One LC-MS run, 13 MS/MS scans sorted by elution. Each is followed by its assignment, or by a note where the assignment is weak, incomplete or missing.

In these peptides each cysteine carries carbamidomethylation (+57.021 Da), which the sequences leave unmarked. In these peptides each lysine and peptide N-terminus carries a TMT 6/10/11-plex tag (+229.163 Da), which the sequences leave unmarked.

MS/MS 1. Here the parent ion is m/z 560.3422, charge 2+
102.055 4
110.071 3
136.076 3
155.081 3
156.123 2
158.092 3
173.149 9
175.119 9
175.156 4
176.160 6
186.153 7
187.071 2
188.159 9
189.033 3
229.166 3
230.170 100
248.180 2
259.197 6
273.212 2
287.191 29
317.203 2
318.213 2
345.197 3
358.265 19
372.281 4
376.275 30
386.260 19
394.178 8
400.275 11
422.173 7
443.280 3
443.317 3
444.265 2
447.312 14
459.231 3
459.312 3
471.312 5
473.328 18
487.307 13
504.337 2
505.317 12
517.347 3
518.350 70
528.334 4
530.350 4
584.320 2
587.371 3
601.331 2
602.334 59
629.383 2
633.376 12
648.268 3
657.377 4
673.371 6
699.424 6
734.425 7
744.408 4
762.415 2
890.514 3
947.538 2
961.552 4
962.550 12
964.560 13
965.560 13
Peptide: GVTDAAK
Conf.: firm, 99%
Also possible: none
Chemical formula: C43[13C]8H88N10[15N]2O15
Error: -0.2 ppm
Taxon: Homo sapiens
Peaks accounted for: 230.170 tag ion, 518.350 y3+, 602.334 b4+, 376.275 y1+, 287.191 b1+, 358.265 a2+, 386.260 b2+, 447.312 y2+, 487.307 b3+, 633.376 y4+, 734.425 y5+, 259.197 a1+, 673.371 b5+, 744.408 b6+, 459.312 a3+, 584.320 b4-H2O+, 187.071 int. DA

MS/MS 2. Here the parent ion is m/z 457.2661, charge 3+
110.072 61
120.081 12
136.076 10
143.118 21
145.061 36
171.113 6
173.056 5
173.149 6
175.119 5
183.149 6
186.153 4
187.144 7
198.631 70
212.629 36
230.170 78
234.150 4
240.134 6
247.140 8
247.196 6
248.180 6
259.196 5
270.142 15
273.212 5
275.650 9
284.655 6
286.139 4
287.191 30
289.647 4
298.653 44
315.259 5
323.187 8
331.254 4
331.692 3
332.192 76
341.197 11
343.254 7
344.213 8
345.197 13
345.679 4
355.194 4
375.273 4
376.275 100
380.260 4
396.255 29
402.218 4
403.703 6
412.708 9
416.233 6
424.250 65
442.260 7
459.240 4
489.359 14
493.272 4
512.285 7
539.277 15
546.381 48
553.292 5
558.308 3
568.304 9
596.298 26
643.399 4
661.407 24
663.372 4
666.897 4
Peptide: GHN[Deamidated]GLDGLK
Conf.: firm, 99%
Also possible: none
Chemical formula: C54[13C]8H102N14[15N]2O18
Error: -0.2 ppm
Taxon: Homo sapiens
Peaks accounted for: 376.275 y1+, 230.170 tag ion, 424.250 b2+, 110.072 imm(H), 546.381 y3+, 298.653 b4++, 212.629 b2++, 145.061 int. N[Deamidated]G-CO, 287.191 b1+, 396.255 a2+, 596.298 b4+, 661.407 y4+, 143.118 int. GL-CO, 539.277 b3+, 270.142 b3++, 489.359 y2+, 568.304 a4+, 412.708 b6++, 403.703 b6-H2O++, 171.113 int. GL, 259.196 a1+, 173.056 int. N[Deamidated]G, 289.647 b4-H2O++, 643.399 y4-H2O+, 355.194 b5++, 286.139 int. N[Deamidated]GL

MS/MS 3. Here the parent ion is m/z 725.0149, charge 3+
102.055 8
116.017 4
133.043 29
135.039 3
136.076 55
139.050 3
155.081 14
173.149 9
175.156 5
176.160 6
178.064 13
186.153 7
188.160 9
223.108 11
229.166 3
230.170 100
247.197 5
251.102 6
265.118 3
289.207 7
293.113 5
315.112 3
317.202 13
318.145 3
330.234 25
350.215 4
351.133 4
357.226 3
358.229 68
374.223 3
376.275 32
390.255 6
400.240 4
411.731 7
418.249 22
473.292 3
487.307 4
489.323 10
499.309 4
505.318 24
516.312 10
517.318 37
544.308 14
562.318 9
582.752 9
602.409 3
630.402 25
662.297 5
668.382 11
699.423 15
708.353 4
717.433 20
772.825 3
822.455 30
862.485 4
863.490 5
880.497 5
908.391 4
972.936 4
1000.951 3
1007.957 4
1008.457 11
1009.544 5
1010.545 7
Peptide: STVISYECCPGYEK with a sodium ion in place of a proton (+21.982 Da); the site is not settled
Conf.: good, 90%
Also possible: none
Taxon: Homo sapiens
Peaks accounted for: 230.170 tag ion, 136.076 imm(Y), 517.318 b3+, 376.275 y1+, 822.455 y5+, 133.043 imm(C(cam)), 630.402 b4+, 505.318 y2+, 418.249 b2+, 717.433 b5+, 699.423 b5-H2O+, 155.081 int. PG, 317.202 b1+, 668.382 y3+, 223.108 int. SY-CO, 489.323 a3+, 102.055 imm(E), 289.207 a1+, 411.731 y5++, 251.102 int. SY, 390.255 a2+, 880.497 b6+, 293.113 int. YE, 862.485 b6-H2O+, 400.240 b2-H2O+, 487.307 y2-H2O+, 499.309 b3-H2O+, 602.409 a4+, 318.145 int. PGY, 315.112 int. CPG, 265.118 int. YE-CO

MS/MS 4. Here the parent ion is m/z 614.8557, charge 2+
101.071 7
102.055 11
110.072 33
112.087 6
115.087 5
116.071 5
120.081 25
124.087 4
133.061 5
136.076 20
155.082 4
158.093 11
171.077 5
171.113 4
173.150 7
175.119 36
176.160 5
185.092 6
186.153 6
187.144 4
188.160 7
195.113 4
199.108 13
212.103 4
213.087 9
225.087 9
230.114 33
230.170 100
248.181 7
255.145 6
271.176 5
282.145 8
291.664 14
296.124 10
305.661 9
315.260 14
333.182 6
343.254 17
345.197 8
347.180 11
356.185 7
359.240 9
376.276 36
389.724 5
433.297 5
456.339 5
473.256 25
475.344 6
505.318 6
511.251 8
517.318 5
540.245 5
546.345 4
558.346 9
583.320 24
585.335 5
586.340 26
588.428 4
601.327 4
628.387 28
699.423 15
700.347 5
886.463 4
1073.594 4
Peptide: ILGDP[Oxidation]EALR
Conf.: tentative, 50%
Also possible: none
Peaks accounted for: 230.170 tag ion, 175.119 y1+, 628.387 b4+, 583.320 y5-H2O+, 343.254 b1+, 315.260 a1+, 158.093 y1-NH3+, 102.055 imm(E), 359.240 y3+, 112.087 imm(R-NH3), 271.176 y2-NH3+, 456.339 b2+, 601.327 y5+, 886.463 y8+

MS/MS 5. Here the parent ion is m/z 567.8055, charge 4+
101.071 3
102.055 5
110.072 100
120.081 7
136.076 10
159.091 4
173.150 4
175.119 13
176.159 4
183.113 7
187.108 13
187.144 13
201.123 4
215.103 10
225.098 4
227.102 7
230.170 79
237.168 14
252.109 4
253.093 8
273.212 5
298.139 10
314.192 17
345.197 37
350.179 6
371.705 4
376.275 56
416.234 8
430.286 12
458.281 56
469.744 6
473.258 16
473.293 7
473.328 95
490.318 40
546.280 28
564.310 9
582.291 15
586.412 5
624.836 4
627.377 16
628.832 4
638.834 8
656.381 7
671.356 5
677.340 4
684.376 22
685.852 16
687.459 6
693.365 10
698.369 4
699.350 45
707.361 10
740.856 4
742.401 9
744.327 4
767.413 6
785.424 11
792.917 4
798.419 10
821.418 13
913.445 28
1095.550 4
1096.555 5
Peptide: DLPETLNELHLDHNK + a sodium ion in place of a proton (+21.982 Da) (site open)
Conf.: good, 90%
Also possible: none
Taxon: Homo sapiens
Peaks accounted for: 110.072 imm(H), 230.170 tag ion, 458.281 b2+, 376.275 y1+, 490.318 y2+, 345.197 b1+, 684.376 b4+, 314.192 y3++, 685.852 y9++, 627.377 y3+, 821.418 b12++, 430.286 a2+, 785.424 b5+, 707.361 b10++, 742.401 y4+, 253.093 int. DH, 473.293 y2-NH3+, 656.381 a4+, 227.102 int. PE, 767.413 b5-H2O+, 102.055 imm(E), 792.917 y11++, 225.098 int. DH-CO, 628.832 y8++, 677.340 y9-NH3++, 371.705 y4++, 252.109 int. HN

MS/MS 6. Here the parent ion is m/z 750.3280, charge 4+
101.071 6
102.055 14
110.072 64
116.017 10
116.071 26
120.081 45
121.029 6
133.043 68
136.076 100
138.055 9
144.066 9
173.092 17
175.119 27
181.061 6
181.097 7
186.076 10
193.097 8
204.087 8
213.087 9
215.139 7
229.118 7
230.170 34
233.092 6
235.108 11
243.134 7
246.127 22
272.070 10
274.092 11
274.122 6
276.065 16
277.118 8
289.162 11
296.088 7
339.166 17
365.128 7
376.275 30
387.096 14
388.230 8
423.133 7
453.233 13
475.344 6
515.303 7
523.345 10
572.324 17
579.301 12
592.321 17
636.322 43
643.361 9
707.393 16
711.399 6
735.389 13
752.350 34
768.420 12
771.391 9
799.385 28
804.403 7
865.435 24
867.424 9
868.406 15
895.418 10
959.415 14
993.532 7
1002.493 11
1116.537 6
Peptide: M[Oxidation]TTGYCIECDFEENHLCGFVNR via the M+1 peak
Conf.: firm, 99%
Also possible: none
Chemical formula: C123[13C]4H190N33[15N]O42S4
Taxon: Homo sapiens
Peaks accounted for: 136.076 imm(Y), 133.043 imm(C(cam)), 110.072 imm(H), 120.081 imm(F), 636.322 b4+, 230.170 tag ion, 752.350 y6+, 799.385 b5+, 175.119 y1+, 865.435 y7+, 246.127 int. CI-CO, 572.324 b4-CH4SO+, 592.321 y5+, 276.065 int. CD, 102.055 imm(E), 959.415 b6+, 735.389 b5-CH4SO+, 579.301 b3+, 1002.493 y8+, 289.162 y2+, 895.418 b6-CH4SO+, 771.391 a5+, 277.118 int. FE, 388.230 y3+, 423.133 int. CDF, 243.134 int. IE, 215.139 int. IE-CO, 515.303 b3-CH4SO+, 365.128 int. CGF, 274.122 int. CI, 1116.537 y9+

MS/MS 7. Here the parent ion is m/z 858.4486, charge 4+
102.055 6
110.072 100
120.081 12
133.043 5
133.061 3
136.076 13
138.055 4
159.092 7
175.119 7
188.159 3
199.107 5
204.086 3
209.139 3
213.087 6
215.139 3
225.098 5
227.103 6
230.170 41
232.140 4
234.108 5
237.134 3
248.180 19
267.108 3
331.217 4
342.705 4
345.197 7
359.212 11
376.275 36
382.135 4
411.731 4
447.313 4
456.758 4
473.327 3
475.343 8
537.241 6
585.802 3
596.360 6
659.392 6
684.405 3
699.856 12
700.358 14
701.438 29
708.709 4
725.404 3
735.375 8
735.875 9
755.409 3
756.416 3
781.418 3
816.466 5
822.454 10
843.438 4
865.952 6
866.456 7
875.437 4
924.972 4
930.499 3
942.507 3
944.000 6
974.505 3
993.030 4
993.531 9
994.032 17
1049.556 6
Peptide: DTLM[Oxidation]ISRTPEVTCVVVDVSHEDPEVK via the M+1 peak
Conf.: fair, 80%
Also possible: DTLMISRTP[Oxidation]EVTCVVVDVSHEDPEVK via the M+1 peak (speculative, 10%)
The peaks do not settle the modification site.
Peaks accounted for (top candidate): 110.072 imm(H), 230.170 tag ion, 376.275 y1+, 701.438 y4+, 475.343 y2+, 345.197 b1+, 102.055 imm(E), 816.466 y5+, 133.043 imm(C(cam)), 924.972 b14++, 342.705 y4-NH3++, 382.135 int. HED, 875.437 b13++, 974.505 b15++, 684.405 y4-NH3+

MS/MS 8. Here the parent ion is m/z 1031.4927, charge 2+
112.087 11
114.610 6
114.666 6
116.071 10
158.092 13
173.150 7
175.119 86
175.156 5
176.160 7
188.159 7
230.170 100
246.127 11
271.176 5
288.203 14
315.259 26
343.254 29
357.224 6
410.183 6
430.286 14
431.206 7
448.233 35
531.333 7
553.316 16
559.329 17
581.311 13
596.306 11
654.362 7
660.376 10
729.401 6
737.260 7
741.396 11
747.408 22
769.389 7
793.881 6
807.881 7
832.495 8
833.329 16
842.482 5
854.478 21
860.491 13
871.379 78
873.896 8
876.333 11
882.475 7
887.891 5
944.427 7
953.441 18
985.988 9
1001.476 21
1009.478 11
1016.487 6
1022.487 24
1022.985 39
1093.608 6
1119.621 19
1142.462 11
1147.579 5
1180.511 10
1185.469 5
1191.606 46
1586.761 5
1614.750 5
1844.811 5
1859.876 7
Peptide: ISETSLPPDMYECLR and a sodium ion in place of a proton (+21.982 Da), position not fixed by the fragments
Conf.: good, 90%
Also possible: none
Taxon: Homo sapiens
Peaks accounted for: 230.170 tag ion, 175.119 y1+, 871.379 y6+, 1191.606 b9+, 1022.985 precursor-NH3++, 448.233 y3+, 343.254 b1+, 315.259 a1+, 1022.487 precursor-H2O++, 854.478 a6+, 553.316 a3+, 288.203 y2+, 430.286 b2+, 581.311 b3+, 158.092 y1-NH3+, 741.396 a5+, 112.087 imm(R-NH3), 1180.511 y9+, 769.389 b5+, 882.475 b6+, 431.206 y3-NH3+, 1586.761 a12+, 1614.750 b12+, 271.176 y2-NH3+

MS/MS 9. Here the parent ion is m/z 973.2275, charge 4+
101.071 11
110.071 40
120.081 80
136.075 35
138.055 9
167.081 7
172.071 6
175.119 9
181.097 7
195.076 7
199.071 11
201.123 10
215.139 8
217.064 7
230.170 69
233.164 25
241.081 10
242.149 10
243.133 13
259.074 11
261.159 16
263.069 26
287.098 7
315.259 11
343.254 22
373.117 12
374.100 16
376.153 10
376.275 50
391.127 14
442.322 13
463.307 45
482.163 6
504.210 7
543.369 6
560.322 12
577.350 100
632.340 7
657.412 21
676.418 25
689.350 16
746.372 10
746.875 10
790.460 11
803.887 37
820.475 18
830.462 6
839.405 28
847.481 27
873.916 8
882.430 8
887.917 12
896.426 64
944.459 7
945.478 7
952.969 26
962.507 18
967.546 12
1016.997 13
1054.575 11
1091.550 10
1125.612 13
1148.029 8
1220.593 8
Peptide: IVTNYFSAHDNDANLQM[Oxidation]DIFLEEDGNVNSK via the M+2 peak
Conf.: firm, 99%
Also possible: none
Chemical formula: C163[13C]8H261N41[15N]2O58S
Taxon: Homo sapiens
Peaks accounted for: 577.350 y3+, 120.081 imm(F), 230.170 tag ion, 896.426 b14++, 376.275 y1+, 463.307 y2+, 110.071 imm(H), 803.887 b12++, 136.075 imm(Y), 839.405 b13++, 847.481 y6+, 952.969 b15++, 263.069 int. M[Oxidation]D, 233.164 int. IF-CO, 676.418 y4+, 343.254 b1+, 657.412 b4+, 962.507 y7+, 820.475 b5+, 689.350 b10++, 261.159 int. IF, 391.127 int. QM[Oxidation]D, 1016.997 b16++, 1125.612 b8+, 243.133 int. LE, 442.322 b2+, 887.917 b14-NH3++, 560.322 y3-NH3+, 967.546 b6+, 1054.575 b7+, 101.071 imm(Q), 790.460 y5+, 315.259 a1+, 1091.550 y8+, 201.123 int. VT, 242.149 int. LQ, 746.875 b11++ iso1, 746.372 b11++, 376.153 int. M[Oxidation]DI, 1148.029 b18++, 215.139 int. LE-CO, 1220.593 y9+, 504.210 int. LQM[Oxidation]D, 287.098 int. DGN, 944.459 b15-NH3++, 945.478 y7-NH3+, 830.462 y6-NH3+, 482.163 int. HDND, 543.369 b3+, 172.071 int. GN

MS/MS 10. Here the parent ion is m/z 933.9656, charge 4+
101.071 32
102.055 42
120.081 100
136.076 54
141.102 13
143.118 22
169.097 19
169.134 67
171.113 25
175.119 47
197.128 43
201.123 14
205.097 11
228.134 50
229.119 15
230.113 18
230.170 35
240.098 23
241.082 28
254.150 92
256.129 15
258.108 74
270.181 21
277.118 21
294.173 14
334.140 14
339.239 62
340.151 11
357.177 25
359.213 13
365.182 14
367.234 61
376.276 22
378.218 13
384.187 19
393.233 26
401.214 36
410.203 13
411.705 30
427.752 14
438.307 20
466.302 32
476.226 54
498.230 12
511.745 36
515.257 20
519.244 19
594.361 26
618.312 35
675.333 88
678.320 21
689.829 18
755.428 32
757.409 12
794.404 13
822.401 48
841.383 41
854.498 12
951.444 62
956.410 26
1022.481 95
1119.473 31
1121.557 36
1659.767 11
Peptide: ECVGFEAVQEVPVGLVQPASATLYDYYNPER via the M+3 peak
Conf.: firm, 98%
Also possible: none
Chemical formula: C165[13C]4H254N39[15N]O53S
Peaks accounted for: 120.081 imm(F), 1022.481 b7+, 254.150 int. PVG, 675.333 b4+, 951.444 b6+, 367.234 int. PVGL, 136.076 imm(Y), 822.401 b5+, 175.119 y1+, 102.055 imm(E), 841.383 y6+, 1121.557 b8+, 401.214 y3+, 618.312 b3+, 230.170 tag ion, 466.302 int. PVGLV, 101.071 imm(Q), 1119.473 y8+, 956.410 y7+, 594.361 int. PVGLVQ, 357.177 int. VQE, 270.181 int. VGL, 678.320 y5+, 515.257 y4+, 384.187 y3-NH3+, 519.244 b2+, 230.113 int. ASA, 256.129 int. PAS, 334.140 int. GFE, 359.213 b1+, 794.404 a5+, 498.230 y4-NH3+, 1659.767 y14+

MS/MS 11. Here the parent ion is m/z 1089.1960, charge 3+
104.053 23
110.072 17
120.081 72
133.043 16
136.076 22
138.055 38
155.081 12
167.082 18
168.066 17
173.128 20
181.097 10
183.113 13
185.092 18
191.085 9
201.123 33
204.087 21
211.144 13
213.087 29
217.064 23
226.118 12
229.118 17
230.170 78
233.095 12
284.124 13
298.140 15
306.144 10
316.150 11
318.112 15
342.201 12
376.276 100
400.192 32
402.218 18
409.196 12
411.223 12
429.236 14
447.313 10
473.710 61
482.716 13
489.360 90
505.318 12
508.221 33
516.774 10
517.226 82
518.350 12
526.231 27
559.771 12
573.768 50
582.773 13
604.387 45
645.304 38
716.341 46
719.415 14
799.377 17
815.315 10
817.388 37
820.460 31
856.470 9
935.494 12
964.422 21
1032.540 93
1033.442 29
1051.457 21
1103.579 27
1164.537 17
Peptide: GDQDATM[Oxidation]SILDISMMTGFAPDTDDLK via the M+3 peak
Conf.: firm, 99%
Also possible: none
Chemical formula: C132[13C]8H226N30[15N]2O50S3
Taxon: Homo sapiens
Peaks accounted for: 376.276 y1+, 1032.540 y7+, 489.360 y2+, 230.170 tag ion, 120.081 imm(F), 716.341 b5+, 604.387 y3+, 645.304 b4+, 817.388 b6+, 201.123 int. SI, 820.460 y5+, 213.087 int. PD, 1033.442 b8-H2O+, 1103.579 y8+, 104.053 imm(M), 964.422 b7+, 1051.457 b8+, 173.128 int. SI-CO, 185.092 int. PD-CO, 402.218 b2+, 229.118 int. LD, 1164.537 b9+, 799.377 b6-H2O+, 298.140 int. DIS-H2O, 719.415 y4+, 429.236 int. SILD, 284.124 int. APD, 183.113 int. SI-H2O, 233.095 int. MT, 342.201 int. ILD, 935.494 y6+, 316.150 int. DIS, 516.774 y7++, 306.144 int. TGF

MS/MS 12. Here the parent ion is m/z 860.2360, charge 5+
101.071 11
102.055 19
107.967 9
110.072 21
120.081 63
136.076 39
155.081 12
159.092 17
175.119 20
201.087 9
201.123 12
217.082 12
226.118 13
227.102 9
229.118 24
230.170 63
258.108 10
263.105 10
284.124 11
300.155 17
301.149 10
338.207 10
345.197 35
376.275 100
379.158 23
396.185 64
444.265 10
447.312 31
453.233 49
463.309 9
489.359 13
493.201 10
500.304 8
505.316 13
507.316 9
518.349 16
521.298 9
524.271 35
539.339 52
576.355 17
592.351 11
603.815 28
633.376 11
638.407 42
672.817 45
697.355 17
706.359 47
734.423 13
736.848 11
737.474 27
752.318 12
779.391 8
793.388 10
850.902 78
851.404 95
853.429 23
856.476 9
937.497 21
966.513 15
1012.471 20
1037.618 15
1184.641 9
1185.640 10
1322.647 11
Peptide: VGNVQELSELSEQVLETLHDAMHETLCP[Oxidation]GVTDAAK via the M+2 peak
Conf.: tentative, 50%
Also possible: VGNVQELSELSEQVLETLHDAM[Oxidation]HETLCPGVTDAAK via the M+2 peak (speculative, 5%)
The peaks do not settle the modification site.
Peaks accounted for (top candidate): 376.275 y1+, 230.170 tag ion, 447.312 y2+, 110.072 imm(H), 102.055 imm(E), 518.349 y3+, 734.423 y5+, 633.376 y4+, 101.071 imm(Q), 1185.640 b9+, 856.476 b6+, 500.304 b3+

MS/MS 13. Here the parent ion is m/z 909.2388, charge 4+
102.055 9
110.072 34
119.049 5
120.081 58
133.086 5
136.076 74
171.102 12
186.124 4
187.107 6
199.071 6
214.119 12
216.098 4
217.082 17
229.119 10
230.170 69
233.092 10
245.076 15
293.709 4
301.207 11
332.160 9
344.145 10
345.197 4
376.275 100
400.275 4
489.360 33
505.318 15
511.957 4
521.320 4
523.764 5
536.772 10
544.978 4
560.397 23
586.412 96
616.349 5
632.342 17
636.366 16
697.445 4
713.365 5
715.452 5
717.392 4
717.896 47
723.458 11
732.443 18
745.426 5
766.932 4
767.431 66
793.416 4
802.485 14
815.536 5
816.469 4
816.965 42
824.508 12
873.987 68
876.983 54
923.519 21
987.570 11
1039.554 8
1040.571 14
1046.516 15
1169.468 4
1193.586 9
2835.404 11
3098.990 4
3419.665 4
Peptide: DLKPETEYVVNVYSVVEDEYSEPLK via the M+2 peak
Conf.: firm, 99%
Also possible: none
Chemical formula: C157[13C]12H262N31[15N]3O53
Taxon: Homo sapiens
Peaks accounted for: 376.275 y1+, 586.412 y3+, 136.076 imm(Y), 230.170 tag ion, 873.987 b11++, 767.431 b9++, 717.896 b8++, 816.965 b10++, 489.360 y2+, 923.519 b12++, 217.082 int. SE, 636.366 b7++, 245.076 int. ED, 802.485 y5+, 214.119 int. VN, 229.119 int. VE, 344.145 int. VED, 102.055 imm(E), 1039.554 b14-H2O++, 187.107 int. SV, 199.071 int. SE-H2O, 815.536 b3+, 715.452 y4+, 186.124 int. VN-CO, 293.709 y3++, 697.445 y4-H2O+, 345.197 b1+, 521.320 b5++

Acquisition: The specimen is from Homo sapiens. Cleaved with trypsin. Which instrument and fragmentation? Q Exactive and HCD.